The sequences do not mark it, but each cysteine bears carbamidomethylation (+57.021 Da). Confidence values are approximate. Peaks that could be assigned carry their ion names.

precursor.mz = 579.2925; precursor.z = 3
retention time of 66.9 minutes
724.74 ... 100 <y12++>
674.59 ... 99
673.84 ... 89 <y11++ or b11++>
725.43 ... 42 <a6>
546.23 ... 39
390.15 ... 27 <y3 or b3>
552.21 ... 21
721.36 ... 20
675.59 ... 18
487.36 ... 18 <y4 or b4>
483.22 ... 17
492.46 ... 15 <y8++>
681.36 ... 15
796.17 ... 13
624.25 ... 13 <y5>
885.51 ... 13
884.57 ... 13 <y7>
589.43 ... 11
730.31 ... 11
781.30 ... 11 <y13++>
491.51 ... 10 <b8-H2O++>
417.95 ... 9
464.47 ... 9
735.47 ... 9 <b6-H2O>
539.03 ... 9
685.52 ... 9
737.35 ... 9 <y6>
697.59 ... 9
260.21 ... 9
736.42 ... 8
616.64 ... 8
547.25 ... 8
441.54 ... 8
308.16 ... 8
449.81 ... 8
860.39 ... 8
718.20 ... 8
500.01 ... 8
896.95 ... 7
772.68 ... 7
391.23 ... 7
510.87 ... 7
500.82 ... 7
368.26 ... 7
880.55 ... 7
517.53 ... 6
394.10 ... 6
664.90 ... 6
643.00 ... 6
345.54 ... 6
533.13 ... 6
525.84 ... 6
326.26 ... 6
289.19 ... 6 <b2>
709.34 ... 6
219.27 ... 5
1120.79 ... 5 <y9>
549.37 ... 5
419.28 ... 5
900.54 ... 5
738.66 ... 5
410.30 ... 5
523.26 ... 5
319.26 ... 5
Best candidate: (+27.99)-M(+15.99)LTPEHVFIHPGWK 85%
Mods: formylation on the N-terminus and oxidation on M1 | Theoretical neutral mass: 1734.8552 Da | Precursor mass error: +0.3 ppm | Matched intensity: 40% | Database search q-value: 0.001 | Observed mass: 1734.856 Da

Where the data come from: This sample is of Homo sapiens origin. Conditions of this sample: material: blood plasma, immunodepleted of 14 abundant proteins. Protease: trypsin. Data were collected with CID fragmentation on LTQ Orbitrap Elite. The fragment scans are low resolution (about ±0.5 m/z).